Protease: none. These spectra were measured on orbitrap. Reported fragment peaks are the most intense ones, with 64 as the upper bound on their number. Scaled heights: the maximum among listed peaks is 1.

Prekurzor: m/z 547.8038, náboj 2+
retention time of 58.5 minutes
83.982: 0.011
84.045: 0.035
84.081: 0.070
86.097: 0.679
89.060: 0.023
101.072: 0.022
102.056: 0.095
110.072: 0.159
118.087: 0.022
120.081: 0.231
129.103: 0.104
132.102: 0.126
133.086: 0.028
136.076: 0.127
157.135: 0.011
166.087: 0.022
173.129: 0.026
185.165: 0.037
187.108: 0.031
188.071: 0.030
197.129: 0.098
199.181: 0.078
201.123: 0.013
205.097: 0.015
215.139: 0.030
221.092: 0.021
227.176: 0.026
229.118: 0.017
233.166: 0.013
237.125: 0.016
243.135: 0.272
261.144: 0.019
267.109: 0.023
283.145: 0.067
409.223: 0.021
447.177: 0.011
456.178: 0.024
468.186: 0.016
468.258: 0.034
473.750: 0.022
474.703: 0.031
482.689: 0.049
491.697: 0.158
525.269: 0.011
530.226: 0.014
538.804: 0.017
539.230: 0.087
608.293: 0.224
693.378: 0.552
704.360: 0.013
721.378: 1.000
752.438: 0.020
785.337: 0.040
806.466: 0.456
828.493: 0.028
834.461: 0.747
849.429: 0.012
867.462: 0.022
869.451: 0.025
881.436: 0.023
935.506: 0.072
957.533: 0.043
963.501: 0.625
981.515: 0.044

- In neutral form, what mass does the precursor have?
  With 1.00728 as the proton mass, (m/z − 1.00728) × 2 = 1093.593 Da.

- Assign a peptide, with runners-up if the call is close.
  HERANLLEI - very strong, 99%

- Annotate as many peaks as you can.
  * 84.045 = imm(E-H2O)
* 86.097 = imm(L/I)
* 102.056 = imm(E)
* 110.072 = imm(H)
* 132.102 = y1
* 199.181 = internal-LL-CO
* 227.176 = internal-LL
* 243.135 = y2-H2O
* 261.144 = y2
* 267.109 = b2
* 409.223 = b7-NH3²⁺
* 538.804 = prec-H2O²⁺
* 608.293 = b5
* 693.378 = a6
* 721.378 = b6
* 806.466 = a7
* 828.493 = y7
* 834.461 = b7
* 935.506 = a8
* 957.533 = y8
* 963.501 = b8